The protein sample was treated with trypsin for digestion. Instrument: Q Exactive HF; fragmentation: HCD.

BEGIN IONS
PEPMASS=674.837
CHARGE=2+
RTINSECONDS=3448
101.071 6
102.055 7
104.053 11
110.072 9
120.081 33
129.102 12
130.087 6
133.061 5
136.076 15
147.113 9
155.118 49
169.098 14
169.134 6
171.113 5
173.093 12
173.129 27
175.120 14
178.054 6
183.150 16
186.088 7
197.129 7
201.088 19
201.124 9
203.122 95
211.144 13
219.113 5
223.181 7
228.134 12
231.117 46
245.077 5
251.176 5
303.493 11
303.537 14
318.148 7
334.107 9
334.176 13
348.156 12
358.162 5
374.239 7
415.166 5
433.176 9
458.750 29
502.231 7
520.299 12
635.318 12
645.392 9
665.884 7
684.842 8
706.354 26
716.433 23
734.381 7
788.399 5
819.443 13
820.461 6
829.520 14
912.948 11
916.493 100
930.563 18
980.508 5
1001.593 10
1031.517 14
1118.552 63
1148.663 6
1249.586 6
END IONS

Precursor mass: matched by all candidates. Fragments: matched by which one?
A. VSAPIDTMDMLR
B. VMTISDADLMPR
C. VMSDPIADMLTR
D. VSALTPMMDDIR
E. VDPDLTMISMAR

C = VMSDPIADMLTR. b and y ions matched in the spectrum: 2 for A, 4 for B, 13 for C, 2 for D and 2 for E.

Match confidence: 99%
Peaks accounted for: y8 916.49; a2 203.12; y10 1118.55; b2 231.12; y8²⁺ 458.75; y6 706.35; int(PI-CO) 183.15; y9 1031.52; y1 175.12; y7 819.44; int(PI) 211.14; y5 635.32; y4 520.30; Imm-M 104.05; int(MSD) 334.11; b4 433.18; b3 318.15; y11 1249.59; b4-H2O 415.17